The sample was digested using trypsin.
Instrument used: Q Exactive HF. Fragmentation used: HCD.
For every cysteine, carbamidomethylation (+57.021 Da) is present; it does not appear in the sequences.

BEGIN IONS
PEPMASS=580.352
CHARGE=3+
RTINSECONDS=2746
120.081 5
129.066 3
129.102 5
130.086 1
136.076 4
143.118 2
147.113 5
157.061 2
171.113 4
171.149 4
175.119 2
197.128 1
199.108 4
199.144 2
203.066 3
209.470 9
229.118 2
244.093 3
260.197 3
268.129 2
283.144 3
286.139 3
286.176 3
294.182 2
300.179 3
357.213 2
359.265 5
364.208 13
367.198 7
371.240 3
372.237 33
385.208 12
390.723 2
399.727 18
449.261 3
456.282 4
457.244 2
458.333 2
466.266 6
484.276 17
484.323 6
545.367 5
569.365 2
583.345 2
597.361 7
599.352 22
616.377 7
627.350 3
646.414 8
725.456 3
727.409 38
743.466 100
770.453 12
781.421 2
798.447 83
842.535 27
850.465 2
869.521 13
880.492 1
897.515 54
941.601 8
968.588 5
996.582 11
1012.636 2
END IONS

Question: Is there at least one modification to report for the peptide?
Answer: Nope.

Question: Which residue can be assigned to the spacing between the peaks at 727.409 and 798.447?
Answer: Gap: 71.038 | Match: alanine (A) | Residue mass: 71.037

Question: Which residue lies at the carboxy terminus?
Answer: K, lysine.

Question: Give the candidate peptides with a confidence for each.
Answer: RLTLDQAVVPTSVVLK
ID confidence: 0.99

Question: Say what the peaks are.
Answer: {"743.466": "y7", "798.447": "b7", "897.515": "b8", "727.409": "b6", "372.237": "y7(2+)", "842.535": "y8", "599.352": "b5", "399.727": "b7(2+)", "484.276": "int. PTSVV", "364.208": "b6(2+)", "869.521": "a8", "385.208": "int. VPTS", "770.453": "a7", "996.582": "b9", "646.414": "y6", "941.601": "y9", "597.361": "int. PTSVVL", "484.323": "b4", "359.265": "y3", "147.113": "y1", "968.588": "a9", "545.367": "y5", "129.102": "y1-18", "171.149": "int. VV-28", "171.113": "int. AV", "199.108": "int. PT", "725.456": "y7-18", "244.093": "int. DQ", "260.197": "y2", "300.179": "b5(2+)", "371.240": "b3", "286.139": "int. PTS", "449.261": "b8(2+)", "286.176": "int. SVV", "458.333": "y4", "268.129": "int. PTS-18", "1012.636": "y10", "781.421": "b7-17", "143.118": "int. AV-28", "199.144": "int. VV", "229.118": "int. LD", "390.723": "b7-18(2+)", "130.086": "y1-17", "197.128": "int. VP", "880.492": "b8-17"}

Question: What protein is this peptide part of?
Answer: serine-type D-Ala-D-Ala carboxypeptidase (dac, Q0KEW8), residues 88 to 103.

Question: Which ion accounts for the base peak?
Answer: The peak at m/z 743.466 is assigned to y7, which represents the last 7 residues (PTSVVLK), charge 1+.

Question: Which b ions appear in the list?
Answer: b3, b4, b5, b6, b7, b8 and b9.

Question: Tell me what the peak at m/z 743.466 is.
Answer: Ion: y7. m/z: 743.466. Corresponds to the last 7 residues (PTSVVLK), charge 1+.